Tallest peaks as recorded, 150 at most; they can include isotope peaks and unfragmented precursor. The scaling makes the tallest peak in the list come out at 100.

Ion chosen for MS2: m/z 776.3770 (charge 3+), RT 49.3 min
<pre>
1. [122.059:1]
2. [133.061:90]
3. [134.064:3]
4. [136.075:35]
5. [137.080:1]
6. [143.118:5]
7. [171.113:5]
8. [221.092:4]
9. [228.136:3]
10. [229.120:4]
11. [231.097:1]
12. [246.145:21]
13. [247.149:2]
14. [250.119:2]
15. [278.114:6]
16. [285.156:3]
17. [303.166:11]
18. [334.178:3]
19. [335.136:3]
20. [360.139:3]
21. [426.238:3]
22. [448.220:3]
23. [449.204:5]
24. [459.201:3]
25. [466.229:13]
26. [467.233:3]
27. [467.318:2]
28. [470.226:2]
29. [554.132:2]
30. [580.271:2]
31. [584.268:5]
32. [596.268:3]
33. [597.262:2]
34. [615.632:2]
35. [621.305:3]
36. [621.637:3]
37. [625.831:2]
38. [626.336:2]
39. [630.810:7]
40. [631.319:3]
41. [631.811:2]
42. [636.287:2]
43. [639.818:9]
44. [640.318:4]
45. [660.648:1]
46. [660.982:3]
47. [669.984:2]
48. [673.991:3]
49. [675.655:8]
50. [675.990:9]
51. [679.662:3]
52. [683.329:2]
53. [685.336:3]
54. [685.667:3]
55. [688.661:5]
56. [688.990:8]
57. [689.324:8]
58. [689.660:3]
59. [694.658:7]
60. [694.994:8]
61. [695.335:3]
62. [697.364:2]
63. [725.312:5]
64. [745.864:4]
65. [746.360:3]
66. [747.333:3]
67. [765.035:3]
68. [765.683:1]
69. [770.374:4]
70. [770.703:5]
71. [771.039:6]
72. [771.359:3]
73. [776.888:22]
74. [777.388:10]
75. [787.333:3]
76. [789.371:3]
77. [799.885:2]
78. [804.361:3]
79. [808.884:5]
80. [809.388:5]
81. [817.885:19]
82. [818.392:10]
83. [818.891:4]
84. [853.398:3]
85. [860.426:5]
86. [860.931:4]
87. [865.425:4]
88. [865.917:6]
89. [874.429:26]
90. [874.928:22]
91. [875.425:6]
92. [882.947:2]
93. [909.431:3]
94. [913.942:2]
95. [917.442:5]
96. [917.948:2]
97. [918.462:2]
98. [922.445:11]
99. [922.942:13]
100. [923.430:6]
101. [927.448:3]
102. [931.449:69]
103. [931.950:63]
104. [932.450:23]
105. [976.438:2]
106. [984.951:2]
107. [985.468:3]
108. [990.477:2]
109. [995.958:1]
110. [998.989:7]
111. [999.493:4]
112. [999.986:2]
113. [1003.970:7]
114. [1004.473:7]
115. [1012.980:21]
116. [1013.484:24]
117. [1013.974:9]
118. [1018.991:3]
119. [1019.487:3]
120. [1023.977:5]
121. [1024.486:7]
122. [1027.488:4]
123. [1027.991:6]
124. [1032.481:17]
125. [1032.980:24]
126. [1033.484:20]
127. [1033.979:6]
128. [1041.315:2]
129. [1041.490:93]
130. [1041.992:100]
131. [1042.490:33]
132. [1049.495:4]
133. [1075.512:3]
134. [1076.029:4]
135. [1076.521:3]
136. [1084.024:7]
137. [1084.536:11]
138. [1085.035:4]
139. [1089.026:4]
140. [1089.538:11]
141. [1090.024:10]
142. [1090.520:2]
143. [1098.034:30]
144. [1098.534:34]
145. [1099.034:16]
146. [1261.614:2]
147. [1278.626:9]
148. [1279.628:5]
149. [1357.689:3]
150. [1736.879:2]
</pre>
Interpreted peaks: y1+ +N at 133.061; y2+ +L at 246.145; y3+ +G at 303.166; y4+ +Y at 466.229; y5+ +N at 580.271; y10+ at 1049.495; b2+ +ET at 231.097; b3+ +E at 360.139; b5+ +VH at 596.268; b6+ +E at 725.312; b7+ +K at 853.398; b11+ at 1278.626; b11++ at 639.818; b13++ +PD at 745.864; b14++ +S at 789.371; b15++ +G at 817.885; b16++ +L at 874.429; b17++ +N at 931.449; b18++ +Y at 1012.980; b19++ +G at 1041.490; b20++ +L at 1098.034; y2-H2O+ at 228.136; y2-NH3+ at 229.120; y3-H2O+ at 285.156; y4-H2O+ at 448.220; y4-NH3+ at 449.204; b11-NH3+ at 1261.614; b11-H2O++ at 630.810; b15-H2O++ at 808.884; b16-H2O++ at 865.425; b16-NH3++ at 865.917; b17-H2O++ at 922.445; b18-H2O++ at 1003.970; b19-NH3++ at 1032.980; b20-H2O++ at 1089.026; prec-H2O+++ at 770.374; internal GL-CO at 143.118; internal GL at 171.113; internal YG at 221.092; internal NY-CO at 250.119; internal NY at 278.114; internal YGL at 334.178; internal NYG at 335.136; internal PSQL at 426.238; internal PDSGL at 470.226; internal PDSGLN at 584.268; immonium Y at 136.075; y1+ isotope at 134.064; immonium Y isotope at 137.080; y2+ isotope at 247.149; y4+ isotope at 467.233; b11++ isotope at 640.318; b13++ isotope at 746.360; prec-H2O+++ isotope at 770.703; prec-H2O+++ 2nd isotope at 771.039; b15-H2O++ isotope at 809.388; b15++ isotope at 818.392; b15++ 2nd isotope at 818.891; b16++ isotope at 874.928; b16++ 2nd isotope at 875.425; b17-H2O++ isotope at 922.942; b17++ isotope at 931.950; b17++ 2nd isotope at 932.450; b18-H2O++ isotope at 1004.473; b18++ isotope at 1013.484; b19-NH3++ isotope at 1033.484; b19-NH3++ 2nd isotope at 1033.979; b19++ isotope at 1041.992; b19++ 2nd isotope at 1042.490; b20++ isotope at 1098.534; b20++ 2nd isotope at 1099.034; b11+ isotope at 1279.628
Ranked matches:
1. ETEVHEKPSQLPDSGLNYGLN 0.99
Elemental formula: C100H155N27O37
Calculated mass: 2326.1077 Da
Matched intensity: 75%
Cleavages seen: 14 of 20
Protein's organism: Schizosaccharomyces pombe
Measured neutral mass: 2326.109 Da
Order taken from the database: E1-T2, V4-H5, P8-L11, P12-D13

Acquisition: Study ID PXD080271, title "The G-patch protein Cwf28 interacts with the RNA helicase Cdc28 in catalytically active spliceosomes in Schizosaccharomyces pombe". Sample species: Schizosaccharomyces pombe. The sample: strain: h- cwf28-TAP::KanMX4; genotype: Cwf28 C-terminally TAP-tagged; material: tandem affinity purification eluate from cells; treatment: bait: Cwf28-TAP; medium: YE + 5S, 32 °C; extract: tandem affinity purification, tryptic digest. Enzyme: trypsin. The instrument in this experiment was LTQ Orbitrap Elite; ions were fragmented by HCD.